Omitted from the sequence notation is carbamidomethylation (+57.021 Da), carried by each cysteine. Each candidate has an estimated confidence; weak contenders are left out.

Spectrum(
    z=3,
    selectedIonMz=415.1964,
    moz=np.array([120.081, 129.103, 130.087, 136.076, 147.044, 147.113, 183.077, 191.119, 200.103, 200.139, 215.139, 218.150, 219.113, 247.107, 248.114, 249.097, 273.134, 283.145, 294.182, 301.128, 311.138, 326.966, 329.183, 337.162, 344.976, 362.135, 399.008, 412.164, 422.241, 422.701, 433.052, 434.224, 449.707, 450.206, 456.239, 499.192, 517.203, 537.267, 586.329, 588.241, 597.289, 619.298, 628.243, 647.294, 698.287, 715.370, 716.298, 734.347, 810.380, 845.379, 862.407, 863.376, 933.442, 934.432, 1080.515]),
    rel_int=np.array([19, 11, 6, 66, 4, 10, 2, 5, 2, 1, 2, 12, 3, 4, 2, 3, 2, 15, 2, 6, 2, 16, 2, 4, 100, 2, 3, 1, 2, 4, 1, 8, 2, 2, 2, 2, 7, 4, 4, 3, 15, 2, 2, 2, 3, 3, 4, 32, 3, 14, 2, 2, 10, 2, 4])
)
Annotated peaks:
136.08  Imm-Y
734.35  y6
120.08  Imm-F
283.15  a2
597.29  y5
845.38  y7-NH3
218.15  y2
129.10  y1-H2O
933.44  y8
147.11  y1
434.22  y4
517.20  HYSE internal
130.09  y1-NH3
301.13  HY internal
191.12  FA-CO internal
422.70  y7-H2O++
337.16  AQH internal
1080.52  y9
219.11  FA internal
862.41  y7
200.10  AQ internal
647.29  b5
311.14  b2
619.30  a5
329.18  y3-H2O
273.13  HY-CO internal
200.14  y2-H2O
Interpretation: YFAQHYSEAK
Probability correct: 99%
Molecular formula: C58H78N14O17
Calculated monoisotopic mass: 1242.5669 Da
Share of listed intensity explained: 59%
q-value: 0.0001
Species: Trichoplusia ni
Neutral mass: 1242.567 Da
Residues the ladder does not order: S7-E8

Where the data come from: The study covers Spodoptera frugiperda and Trichoplusia ni. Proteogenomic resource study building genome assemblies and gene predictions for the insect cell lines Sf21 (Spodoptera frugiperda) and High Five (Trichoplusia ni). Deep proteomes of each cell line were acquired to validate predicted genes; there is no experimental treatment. Conditions of this sample: strain: High Five; material: cells; extract: tryptic peptides, high pH reversed-phase prefractionated; method: MaxQuant Andromeda peak list, HCD FTMS. Proteolysis: trypsin. Multiply charged fragments may be listed at their singly charged m/z, since the data were charge-deconvoluted.